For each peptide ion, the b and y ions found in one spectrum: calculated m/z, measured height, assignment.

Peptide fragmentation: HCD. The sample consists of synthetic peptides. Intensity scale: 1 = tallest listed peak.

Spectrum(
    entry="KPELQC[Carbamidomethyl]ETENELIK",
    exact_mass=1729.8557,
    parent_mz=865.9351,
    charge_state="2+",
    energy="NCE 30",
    mz_values=np.array([147.113,226.155,260.197,355.198,373.281,468.282,502.324,558.255,596.340,615.277,616.366,679.798,688.840,736.340,745.409,756.371,792.882,801.888,846.457,885.413,975.499,986.461,1115.504,1135.530,1229.547,1263.589,1358.589,1376.673,1471.673,1505.715,1584.757,1602.768]),
    intensity_values=np.array([0.460,0.320,0.500,0.160,0.200,0.190,0.040,0.030,0.160,0.220,0.190,0.880,0.020,0.160,0.080,0.080,0.120,1.000,0.190,0.150,0.120,0.120,0.270,0.380,0.160,0.220,0.480,0.260,0.490,0.190,0.210,0.190]),
    annotation=["y1","b2","y2","b3","y3","b4","y4","b9++","b5","b10++","y5","b11++","y11++","b12++","y6","b6","b13++","y13++","y7","b7","y8","b8","b9","y9","b10","y10","b11","y11","b12","y12","b13","y13"]
)

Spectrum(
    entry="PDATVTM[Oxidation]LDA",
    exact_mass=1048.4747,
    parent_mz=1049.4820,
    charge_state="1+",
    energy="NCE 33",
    mz_values=np.array([205.082,213.087,284.124,318.166,385.172,465.201,484.240,566.249,585.288,665.317,732.323,845.407,960.434]),
    intensity_values=np.array([0.028,0.375,1.000,0.069,1.000,0.097,0.472,0.167,0.306,0.028,0.194,0.069,0.125]),
    annotation=["y2","b2","b3","y3","b4","y4","b5","y5","b6","y6","b7","b8","b9"]
)

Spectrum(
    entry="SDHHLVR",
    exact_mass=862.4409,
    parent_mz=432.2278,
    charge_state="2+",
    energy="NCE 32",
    mz_values=np.array([175.119,203.066,262.669,274.187,331.198,340.125,387.271,388.712,477.184,524.330,590.268,661.389,689.337]),
    intensity_values=np.array([0.310,0.020,0.270,0.140,0.630,0.170,0.480,0.060,0.080,1.000,0.050,0.090,0.020]),
    annotation=["y1","b2","y4++","y2","y5++","b3","y3","y6++","b4","y4","b5","y5","b6"]
)

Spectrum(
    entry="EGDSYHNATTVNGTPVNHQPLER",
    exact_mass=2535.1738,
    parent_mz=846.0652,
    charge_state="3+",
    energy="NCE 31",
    mz_values=np.array([175.119,187.071,302.098,304.162,390.212,447.233,496.767,514.298,545.294,595.817,624.328,642.357,673.784,681.350,689.253,730.884,779.416,781.408,803.295,831.932,867.450,874.333,893.459,924.472,947.919,975.380,992.527,993.001,1011.949,1076.428,1089.580,1175.496,1190.628,1247.649,1289.539,1346.561,1361.692,1447.608,1460.760]),
    intensity_values=np.array([0.130,0.020,0.030,0.030,0.070,0.110,0.030,0.600,0.550,0.040,0.060,0.210,0.060,0.060,0.120,0.030,0.240,0.020,0.080,0.030,0.050,0.100,0.330,0.100,0.040,0.070,0.100,0.100,0.020,0.100,1.000,0.080,0.040,0.120,0.040,0.020,0.140,0.060,0.030]),
    annotation=["y1","b2","b3","y2","y6++","y7++","y8++","y4","y9++","y10++","y11++","y5","b13++","y12++","b6","y13++","y6","y14++","b7","y15++","y16++","b8","y7","y17++","b18++","b9","y8","y18++","b19++","b10","y9","b11","y10","y11","b12","b13","y12","b14","y13"]
)

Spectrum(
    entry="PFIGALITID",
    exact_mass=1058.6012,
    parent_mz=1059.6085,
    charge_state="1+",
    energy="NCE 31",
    mz_values=np.array([245.128,247.129,348.177,358.213,415.234,461.261,486.271,599.355,712.439,813.487]),
    intensity_values=np.array([0.410,0.030,0.020,0.320,0.170,0.010,0.800,1.000,0.200,0.090]),
    annotation=["b2","y2","y3","b3","b4","y4","b5","b6","b7","b8"]
)